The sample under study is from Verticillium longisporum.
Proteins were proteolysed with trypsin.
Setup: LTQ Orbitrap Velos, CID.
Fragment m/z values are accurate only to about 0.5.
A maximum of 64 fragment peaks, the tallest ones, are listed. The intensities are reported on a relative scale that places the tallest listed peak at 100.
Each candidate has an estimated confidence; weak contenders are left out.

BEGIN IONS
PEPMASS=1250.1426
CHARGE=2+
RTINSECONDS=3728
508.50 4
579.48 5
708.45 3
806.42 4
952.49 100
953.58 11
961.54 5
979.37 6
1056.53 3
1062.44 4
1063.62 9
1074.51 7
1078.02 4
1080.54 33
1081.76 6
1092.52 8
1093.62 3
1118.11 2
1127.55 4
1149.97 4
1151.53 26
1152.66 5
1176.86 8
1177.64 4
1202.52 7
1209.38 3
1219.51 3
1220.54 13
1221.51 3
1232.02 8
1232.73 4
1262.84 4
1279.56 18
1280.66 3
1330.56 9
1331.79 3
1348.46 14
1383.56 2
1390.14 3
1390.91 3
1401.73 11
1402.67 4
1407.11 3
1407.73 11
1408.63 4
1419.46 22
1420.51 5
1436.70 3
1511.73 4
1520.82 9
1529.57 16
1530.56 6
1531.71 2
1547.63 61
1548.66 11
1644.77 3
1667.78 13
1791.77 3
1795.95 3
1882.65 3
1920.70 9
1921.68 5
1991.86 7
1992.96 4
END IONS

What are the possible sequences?
SILDTSSQFLQQAQPFEAYVVK, probability 0.99

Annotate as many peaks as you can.
y(8) at 952.49, b(14) at 1547.63, y(9) at 1080.54, y(10) at 1151.53, b(13) at 1419.46, y(11) at 1279.56, b(14)-18 at 1529.57, b(12) at 1348.46, b(11) at 1220.54, y(14) at 1667.78, b(14)+i at 1548.66, y(12) at 1407.73, y(8)+i at 953.58, b(13)-18 at 1401.73, y(13) at 1520.82, b(17) at 1920.70, y(9)-17 at 1063.62, b(12)-18 at 1330.56, b(10) at 1092.52, b(10)-18 at 1074.51, b(18) at 1991.86, b(11)-18 at 1202.52, b(9) at 979.37, y(5) at 579.48, b(9)-18 at 961.54, y(10)+i at 1152.66, b(17)+i at 1921.68, b(13)+i at 1420.51, y(20)(2+) at 1149.97, b(18)+i at 1992.96, y(9)-18 at 1062.44, y(12)+i at 1408.63, y(11)+i at 1280.66, y(6) at 708.45, b(11)+i at 1221.51, b(16) at 1791.77, y(15) at 1795.95, b(15) at 1644.77